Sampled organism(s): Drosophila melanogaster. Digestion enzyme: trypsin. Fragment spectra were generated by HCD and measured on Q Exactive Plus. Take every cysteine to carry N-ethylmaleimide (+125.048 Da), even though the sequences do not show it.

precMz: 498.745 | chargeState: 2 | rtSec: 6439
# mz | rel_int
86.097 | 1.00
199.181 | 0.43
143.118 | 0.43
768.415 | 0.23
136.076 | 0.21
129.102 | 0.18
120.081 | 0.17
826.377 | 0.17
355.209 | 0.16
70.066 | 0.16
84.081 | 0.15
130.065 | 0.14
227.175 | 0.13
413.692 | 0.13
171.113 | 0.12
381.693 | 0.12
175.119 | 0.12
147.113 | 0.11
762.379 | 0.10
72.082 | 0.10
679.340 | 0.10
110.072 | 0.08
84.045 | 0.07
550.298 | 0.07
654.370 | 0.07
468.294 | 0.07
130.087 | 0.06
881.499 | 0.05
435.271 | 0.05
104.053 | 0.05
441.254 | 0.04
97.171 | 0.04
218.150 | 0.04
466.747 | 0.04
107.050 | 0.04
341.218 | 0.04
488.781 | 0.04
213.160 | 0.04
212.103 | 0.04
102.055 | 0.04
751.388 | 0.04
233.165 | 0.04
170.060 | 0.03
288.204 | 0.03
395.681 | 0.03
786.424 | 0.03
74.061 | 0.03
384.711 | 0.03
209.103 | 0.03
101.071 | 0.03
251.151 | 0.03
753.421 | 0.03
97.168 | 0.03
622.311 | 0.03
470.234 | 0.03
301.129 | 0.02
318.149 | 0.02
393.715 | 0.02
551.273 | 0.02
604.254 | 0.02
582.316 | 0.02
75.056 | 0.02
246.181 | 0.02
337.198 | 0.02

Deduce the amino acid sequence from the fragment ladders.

Taking the precursor at m/z 498.745 with its charge of 2+, we get a neutral mass of 995.475 Da.

From a start of water plus a proton (19.018), the y ions read from the C-terminal end:
y1 175.119: +156.101 = R
y2 288.204: +113.085 = L/I
y3 435.271: +147.067 = F
y4 550.298: +115.027 = D
y5 679.340: +129.042 = E
y6 826.377: +147.037 = M(+15.99)
Step from the final y ion to the whole peptide (MH+): 170.11 = a gap that fits A + V, or G + L/I (order open)

From the N-terminus, the b series, with one proton (1.007) as its origin:
b2 171.113: +170.106 = a gap that fits A + V, or G + L/I (order open)
b3 318.149: +147.036 = M(+15.99)

Result: (170.106 Da)M(ox)EDFLR, incomplete where a mass is shown. Read L as L or I.

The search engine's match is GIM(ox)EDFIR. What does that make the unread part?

Gap 170.106 -> GI (170.106)
Whole peptide: calculated 995.475 Da, measured 995.475.

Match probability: 99%
Annotation:
- L/I immonium, 86.097
- a2, 143.118
- F immonium, 120.081
- y6, 826.377
- y6++, 413.692
- b2, 171.113
- y6-CH4SO++, 381.693
- y1, 175.119
- y6-CH4SO, 762.379
- y5, 679.340
- E-H2O immonium, 84.045
- y4, 550.298
- y3, 435.271
- M immonium, 104.053
- prec-CH4SO++, 466.747
- E immonium, 102.055
- y2, 288.204
- y7++, 470.234
- b3, 318.149
Likely also present: LLNWIHAK/2 at m/z 497.80, with y1 147.113, y2 218.150, b2 227.175, b3 341.218, y3 355.209, y4 468.294, y5 654.370, y6 768.415, y7 881.499